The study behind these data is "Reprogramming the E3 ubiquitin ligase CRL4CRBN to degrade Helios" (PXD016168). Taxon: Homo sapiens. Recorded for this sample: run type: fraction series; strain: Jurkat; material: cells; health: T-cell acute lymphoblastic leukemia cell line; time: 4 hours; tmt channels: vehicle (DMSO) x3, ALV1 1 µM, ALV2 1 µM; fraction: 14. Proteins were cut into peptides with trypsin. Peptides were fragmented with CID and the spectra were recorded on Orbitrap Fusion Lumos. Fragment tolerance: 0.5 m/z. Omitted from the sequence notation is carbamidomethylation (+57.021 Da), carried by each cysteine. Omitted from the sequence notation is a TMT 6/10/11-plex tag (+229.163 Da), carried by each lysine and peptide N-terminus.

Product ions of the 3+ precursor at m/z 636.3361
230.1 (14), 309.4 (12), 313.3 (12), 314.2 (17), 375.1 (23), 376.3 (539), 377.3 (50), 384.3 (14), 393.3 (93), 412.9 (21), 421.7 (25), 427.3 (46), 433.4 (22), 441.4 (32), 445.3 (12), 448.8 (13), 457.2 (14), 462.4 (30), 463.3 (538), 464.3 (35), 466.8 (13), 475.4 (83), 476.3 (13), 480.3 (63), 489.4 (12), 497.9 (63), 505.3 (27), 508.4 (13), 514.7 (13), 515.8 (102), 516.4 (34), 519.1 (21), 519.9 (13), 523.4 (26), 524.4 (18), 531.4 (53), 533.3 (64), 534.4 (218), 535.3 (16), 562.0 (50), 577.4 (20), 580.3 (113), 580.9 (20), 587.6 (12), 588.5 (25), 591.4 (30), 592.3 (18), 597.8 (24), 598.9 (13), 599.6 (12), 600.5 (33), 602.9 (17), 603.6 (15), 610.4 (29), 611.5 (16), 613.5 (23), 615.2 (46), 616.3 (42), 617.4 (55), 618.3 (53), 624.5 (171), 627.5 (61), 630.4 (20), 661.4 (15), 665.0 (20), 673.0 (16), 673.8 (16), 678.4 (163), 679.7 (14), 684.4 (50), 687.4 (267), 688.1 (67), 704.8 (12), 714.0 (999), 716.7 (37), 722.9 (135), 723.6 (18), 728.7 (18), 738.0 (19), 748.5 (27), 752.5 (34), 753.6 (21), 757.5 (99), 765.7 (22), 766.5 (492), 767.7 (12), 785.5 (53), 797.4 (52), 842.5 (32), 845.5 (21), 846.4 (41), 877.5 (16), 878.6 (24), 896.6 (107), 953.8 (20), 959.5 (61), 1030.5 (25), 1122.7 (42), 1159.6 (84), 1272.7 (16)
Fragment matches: 376.3 [y1+] | 377.3 [y1+ isotope] | 463.3 [y2+] | 464.3 [y2+ isotope] | 475.4 [b3+] | 476.3 [b3+ isotope] | 480.3 [b7++] | 515.8 [b8++] | 531.4 [y8++] | 534.4 [y3+] | 535.3 [y3+ isotope] | 580.3 [b9++] | 617.4 [y4-H2O+] | 678.4 [b11-H2O++] | 687.4 [b11++] | 714.0 [b12-H2O++] | 722.9 [b12++] | 748.5 [y5+] | 757.5 [b13-H2O++ or b5-H2O+] | 766.5 [b13++] | 846.4 [b6+] | 959.5 [b7+] | 1030.5 [b8+] | 1159.6 [b9+] | 1272.7 [b10+]
Best match: TGSY[Phospho]GALAEITASK
Confidence: probable, 85%
Alternatives: TGS[Phospho]YGALAEITASK (outside chance, 10%)
The peaks do not settle the modification site.
Elemental formula: C75[13C]8H138N17[15N]2O29P; Monoisotopic mass: 1905.9855 Da; Error: +0.5 ppm; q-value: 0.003; Precursor neutral mass: 1905.986 Da